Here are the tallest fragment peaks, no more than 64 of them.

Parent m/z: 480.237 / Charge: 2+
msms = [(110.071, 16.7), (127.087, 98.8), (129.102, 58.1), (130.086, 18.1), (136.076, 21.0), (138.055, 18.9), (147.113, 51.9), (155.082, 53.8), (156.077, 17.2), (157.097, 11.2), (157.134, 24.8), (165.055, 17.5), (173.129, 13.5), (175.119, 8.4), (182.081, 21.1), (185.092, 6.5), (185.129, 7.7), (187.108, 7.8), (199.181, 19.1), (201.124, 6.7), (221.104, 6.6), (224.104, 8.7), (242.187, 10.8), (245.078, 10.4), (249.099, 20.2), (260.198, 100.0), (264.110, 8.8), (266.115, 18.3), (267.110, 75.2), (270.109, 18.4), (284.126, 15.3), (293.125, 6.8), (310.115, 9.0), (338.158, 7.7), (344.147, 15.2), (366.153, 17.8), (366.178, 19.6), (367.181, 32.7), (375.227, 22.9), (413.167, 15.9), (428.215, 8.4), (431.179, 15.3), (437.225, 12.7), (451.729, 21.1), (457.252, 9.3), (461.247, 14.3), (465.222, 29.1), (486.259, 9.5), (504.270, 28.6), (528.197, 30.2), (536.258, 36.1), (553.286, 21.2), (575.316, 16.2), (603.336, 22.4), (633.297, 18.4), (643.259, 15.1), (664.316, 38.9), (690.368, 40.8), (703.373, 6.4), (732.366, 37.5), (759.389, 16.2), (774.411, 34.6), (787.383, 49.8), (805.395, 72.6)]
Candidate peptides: {"GPS(+27.99)SVEDIK": "85%"}
PTMs: formylation on S3; Elemental formula: C40H66N10O17; Theoretical neutral mass: 958.4607 Da; Bonds covered: 8 of 8; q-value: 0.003; Taxon: Mus musculus; Precursor neutral mass: 958.459 Da
Labelled peaks:
y1	147.113
y2	260.198
y3	375.227
y4	504.270
y5	603.336
y6	690.368
y7	805.395
y8^2+	451.729
b2	155.082
b3	270.109
y1-18	129.102
y1-17	130.086
y2-18	242.187
y4-18	486.259
y7-18	787.383
a2	127.087
int(VED)	344.147
int(S(+27.99)SVE)	431.179
int(PS(+27.99)SVED)	643.259

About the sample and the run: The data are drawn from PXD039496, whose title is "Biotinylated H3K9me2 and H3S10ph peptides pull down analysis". Biological source: Mus musculus. Recorded for this sample: strain: EGFP-SSC cell line; material: spermatogonial stem cell lysate; treatment: H3K9me2 peptide bait; time: 48 h differentiation co-culture; extract: biotin-streptavidin peptide pull-down, on-bead digest. The digest was prepared with trypsin. The spectra were recorded on Orbitrap Fusion Lumos. Fragment m/z values are singly charged equivalents where a charge could be assigned, and as recorded otherwise.